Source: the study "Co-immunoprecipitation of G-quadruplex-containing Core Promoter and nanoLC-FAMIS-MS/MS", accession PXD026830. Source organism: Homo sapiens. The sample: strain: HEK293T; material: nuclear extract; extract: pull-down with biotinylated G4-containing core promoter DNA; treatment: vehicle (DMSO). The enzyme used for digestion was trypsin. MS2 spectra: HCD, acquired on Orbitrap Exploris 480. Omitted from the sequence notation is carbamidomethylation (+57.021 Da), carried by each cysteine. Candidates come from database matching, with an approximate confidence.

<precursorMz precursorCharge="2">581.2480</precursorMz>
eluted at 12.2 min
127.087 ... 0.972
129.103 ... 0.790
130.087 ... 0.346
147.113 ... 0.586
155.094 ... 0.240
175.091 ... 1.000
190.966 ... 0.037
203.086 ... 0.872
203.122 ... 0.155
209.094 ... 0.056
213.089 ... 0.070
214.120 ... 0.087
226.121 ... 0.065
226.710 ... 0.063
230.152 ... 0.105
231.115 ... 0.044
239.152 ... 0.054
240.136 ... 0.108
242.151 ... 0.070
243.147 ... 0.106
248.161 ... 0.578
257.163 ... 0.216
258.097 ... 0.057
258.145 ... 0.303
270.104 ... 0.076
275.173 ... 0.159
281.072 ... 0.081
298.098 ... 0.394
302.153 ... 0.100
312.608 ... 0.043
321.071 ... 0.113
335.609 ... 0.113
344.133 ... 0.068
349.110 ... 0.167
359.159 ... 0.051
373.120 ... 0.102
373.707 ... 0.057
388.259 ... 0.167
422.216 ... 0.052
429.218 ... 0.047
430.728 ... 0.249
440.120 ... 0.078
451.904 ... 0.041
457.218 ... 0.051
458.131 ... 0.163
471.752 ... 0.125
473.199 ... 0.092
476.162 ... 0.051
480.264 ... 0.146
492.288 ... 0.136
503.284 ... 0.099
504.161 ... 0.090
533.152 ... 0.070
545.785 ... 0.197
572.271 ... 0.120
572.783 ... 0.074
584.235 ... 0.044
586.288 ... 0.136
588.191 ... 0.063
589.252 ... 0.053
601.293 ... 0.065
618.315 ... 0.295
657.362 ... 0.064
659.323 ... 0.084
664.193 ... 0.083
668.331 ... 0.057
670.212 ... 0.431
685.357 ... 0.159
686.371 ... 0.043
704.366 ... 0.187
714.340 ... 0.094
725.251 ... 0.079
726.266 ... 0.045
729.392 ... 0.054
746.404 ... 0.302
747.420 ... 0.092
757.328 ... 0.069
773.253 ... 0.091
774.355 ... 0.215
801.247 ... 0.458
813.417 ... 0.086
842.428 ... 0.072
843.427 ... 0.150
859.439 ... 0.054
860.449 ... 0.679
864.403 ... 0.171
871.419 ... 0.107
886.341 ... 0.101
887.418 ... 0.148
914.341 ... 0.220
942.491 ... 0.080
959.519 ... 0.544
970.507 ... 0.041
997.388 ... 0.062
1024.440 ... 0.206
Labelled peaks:
- 147.113: y1
- 248.161: y2
- 492.288: y4
- 704.366: y6
- 864.403: y7
- 1024.440: y8
- 298.098: b2
- 458.131: b3
- 670.212: b5
- 335.609: b5(2+)
- 801.247: b6
- 914.341: b7
- 129.103: y1-H2O
- 130.087: y1-NH3
- 230.152: y2-H2O
- 440.120: b3-H2O
- 997.388: b8-H2O
- 270.104: a2
- 773.253: a6
- 886.341: a7
- 373.120: internal CPD
- 457.218: internal PDMI
- 504.161: internal CPDM
- 533.152: internal CCPD
Suggested sequence: HCCPDMITK (prob. 0.99)
Modified residues: only the fixed ones | Chemical formula: C46H76N14O15S3 | Precursor error: +3.2 ppm | Cleavages seen: 7 of 8 | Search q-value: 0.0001 | Source protein: Zinc finger protein 280C (ZNF280C, Q8ND82) | Location: 258-266 | Order taken from the database: P4-D5